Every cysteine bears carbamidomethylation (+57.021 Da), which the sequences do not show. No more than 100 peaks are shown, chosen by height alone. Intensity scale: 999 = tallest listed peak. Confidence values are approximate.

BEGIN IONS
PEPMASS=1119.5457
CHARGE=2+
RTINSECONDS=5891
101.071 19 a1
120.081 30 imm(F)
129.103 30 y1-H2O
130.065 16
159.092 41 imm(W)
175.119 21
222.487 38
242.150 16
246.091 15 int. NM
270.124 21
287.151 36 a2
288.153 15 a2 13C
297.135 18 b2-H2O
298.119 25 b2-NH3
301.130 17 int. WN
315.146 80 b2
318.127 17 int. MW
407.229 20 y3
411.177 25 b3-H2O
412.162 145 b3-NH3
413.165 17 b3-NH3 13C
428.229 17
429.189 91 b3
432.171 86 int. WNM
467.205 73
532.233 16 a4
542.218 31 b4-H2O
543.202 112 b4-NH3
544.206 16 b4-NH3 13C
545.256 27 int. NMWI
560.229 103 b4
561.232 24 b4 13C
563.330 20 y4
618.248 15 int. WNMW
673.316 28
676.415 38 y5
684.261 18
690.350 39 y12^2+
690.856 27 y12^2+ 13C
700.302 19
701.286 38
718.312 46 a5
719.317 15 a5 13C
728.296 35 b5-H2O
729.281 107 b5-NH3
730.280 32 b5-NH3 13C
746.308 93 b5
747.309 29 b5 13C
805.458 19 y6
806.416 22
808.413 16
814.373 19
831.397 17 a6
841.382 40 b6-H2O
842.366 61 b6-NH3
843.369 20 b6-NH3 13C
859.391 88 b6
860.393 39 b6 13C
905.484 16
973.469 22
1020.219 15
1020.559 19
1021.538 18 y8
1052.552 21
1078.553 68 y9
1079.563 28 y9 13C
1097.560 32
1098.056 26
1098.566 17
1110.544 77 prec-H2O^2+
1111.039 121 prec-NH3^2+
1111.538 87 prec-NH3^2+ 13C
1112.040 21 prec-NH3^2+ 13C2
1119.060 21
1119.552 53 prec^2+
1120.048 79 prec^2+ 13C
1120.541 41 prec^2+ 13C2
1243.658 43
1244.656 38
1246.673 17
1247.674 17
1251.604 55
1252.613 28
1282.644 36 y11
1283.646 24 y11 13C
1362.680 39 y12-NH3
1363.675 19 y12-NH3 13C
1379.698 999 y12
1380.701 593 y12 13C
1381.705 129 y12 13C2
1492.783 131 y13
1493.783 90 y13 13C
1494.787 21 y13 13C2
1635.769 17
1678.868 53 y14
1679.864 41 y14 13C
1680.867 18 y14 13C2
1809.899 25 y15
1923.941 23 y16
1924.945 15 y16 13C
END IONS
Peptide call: QWNMWIPGFGSEEIRPYK
Confidence: almost certain
Other contenders: none
Theoretical neutral mass: 2237.0728 Da; Explained intensity: 86%; Protein match: Transcription initiation factor TFIID subunit 12 (TAF12, Q16514); Location: 123-140; Organism: Homo sapiens; Neutral mass: 2237.077 Da; Residues the ladder does not order: Q1-W2, G8-F9, S11-E12, P16-K18

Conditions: The specimen is from Homo sapiens. The proteins had been digested by trypsin. The technique used to fragment the peptides was HCD.